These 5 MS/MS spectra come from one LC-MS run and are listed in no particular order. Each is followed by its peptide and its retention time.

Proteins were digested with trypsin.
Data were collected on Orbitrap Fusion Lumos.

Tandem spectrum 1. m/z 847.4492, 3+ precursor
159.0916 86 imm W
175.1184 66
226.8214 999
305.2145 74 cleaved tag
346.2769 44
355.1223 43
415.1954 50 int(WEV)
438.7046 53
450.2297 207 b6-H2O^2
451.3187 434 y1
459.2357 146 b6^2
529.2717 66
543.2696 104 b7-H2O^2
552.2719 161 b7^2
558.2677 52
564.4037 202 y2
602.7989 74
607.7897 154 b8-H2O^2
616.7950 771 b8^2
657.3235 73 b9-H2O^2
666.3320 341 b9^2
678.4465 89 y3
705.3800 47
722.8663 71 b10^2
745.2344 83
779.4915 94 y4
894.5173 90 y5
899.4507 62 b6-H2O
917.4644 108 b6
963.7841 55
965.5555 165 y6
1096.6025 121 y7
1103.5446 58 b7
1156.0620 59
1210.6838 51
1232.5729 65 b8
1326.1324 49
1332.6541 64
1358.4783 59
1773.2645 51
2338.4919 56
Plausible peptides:
- (tmtpro)-HTADTSWEVLMADTNLK(tmtpro) [0.99]
tR = 81.8 min

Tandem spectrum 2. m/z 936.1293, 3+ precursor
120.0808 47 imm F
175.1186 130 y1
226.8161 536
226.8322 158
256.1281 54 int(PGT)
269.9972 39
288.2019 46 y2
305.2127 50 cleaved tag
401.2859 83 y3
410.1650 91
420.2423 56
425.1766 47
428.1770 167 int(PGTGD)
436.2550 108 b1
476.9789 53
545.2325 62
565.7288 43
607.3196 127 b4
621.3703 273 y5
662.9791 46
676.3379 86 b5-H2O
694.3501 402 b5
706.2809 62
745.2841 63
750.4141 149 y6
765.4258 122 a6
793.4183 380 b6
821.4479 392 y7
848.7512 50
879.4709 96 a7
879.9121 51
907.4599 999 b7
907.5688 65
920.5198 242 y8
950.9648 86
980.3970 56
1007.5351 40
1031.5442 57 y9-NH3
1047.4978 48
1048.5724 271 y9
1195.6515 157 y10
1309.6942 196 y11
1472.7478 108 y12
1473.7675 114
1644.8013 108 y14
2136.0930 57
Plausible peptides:
- (tmtpro)-MGGGSVNPGTGDYNFQVAEGYIIR [0.98]
tR = 80.8 min

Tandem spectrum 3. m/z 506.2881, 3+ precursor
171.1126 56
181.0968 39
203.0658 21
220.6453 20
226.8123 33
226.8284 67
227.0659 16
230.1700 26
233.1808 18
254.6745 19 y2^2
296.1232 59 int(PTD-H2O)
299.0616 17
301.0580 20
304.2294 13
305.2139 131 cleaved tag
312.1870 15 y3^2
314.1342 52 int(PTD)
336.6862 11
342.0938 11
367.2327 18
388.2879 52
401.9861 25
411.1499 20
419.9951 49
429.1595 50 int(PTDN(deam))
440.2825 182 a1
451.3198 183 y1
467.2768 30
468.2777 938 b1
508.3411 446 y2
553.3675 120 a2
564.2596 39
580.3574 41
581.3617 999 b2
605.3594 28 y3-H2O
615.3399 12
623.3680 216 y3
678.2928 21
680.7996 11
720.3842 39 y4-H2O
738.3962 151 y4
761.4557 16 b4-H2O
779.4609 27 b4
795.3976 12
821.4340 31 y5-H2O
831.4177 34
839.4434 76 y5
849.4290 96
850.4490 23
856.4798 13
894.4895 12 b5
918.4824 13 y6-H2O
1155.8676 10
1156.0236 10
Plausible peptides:
- (tmtpro)-YLPTDN(deam)GK(tmtpro) [0.99]
tR = 56.6 min

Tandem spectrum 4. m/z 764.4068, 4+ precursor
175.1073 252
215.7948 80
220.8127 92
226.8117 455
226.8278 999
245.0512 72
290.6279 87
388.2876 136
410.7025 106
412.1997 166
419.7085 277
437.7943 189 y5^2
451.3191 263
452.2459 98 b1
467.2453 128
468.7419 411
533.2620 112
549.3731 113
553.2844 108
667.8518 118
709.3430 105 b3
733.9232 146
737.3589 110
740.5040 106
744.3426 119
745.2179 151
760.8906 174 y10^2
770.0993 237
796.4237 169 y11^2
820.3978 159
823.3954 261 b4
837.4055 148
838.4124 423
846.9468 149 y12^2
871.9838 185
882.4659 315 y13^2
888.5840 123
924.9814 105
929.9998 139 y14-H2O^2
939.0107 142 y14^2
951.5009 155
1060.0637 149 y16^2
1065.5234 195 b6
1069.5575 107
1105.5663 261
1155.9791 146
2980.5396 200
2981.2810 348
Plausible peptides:
- (tmtpro)-M(ox)EQNLELLATAETWDN(deam)GK(tmtpro)PIR [0.95]
tR = 82.2 min

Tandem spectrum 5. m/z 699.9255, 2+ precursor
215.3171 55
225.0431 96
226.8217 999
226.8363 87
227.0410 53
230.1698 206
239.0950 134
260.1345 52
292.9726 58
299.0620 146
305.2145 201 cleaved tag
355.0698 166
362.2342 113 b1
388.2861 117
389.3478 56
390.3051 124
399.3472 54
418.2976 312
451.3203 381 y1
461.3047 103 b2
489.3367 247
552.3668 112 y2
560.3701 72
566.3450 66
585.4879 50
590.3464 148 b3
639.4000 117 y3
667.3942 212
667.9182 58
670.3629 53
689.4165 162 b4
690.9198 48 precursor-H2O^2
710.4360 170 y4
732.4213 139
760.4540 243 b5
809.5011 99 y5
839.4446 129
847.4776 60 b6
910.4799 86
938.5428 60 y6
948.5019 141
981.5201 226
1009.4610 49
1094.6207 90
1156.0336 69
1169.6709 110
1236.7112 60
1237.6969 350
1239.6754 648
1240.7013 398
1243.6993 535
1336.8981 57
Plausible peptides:
- (tmtpro)-GVEVASTK(tmtpro) [0.99]
tR = 46.0 min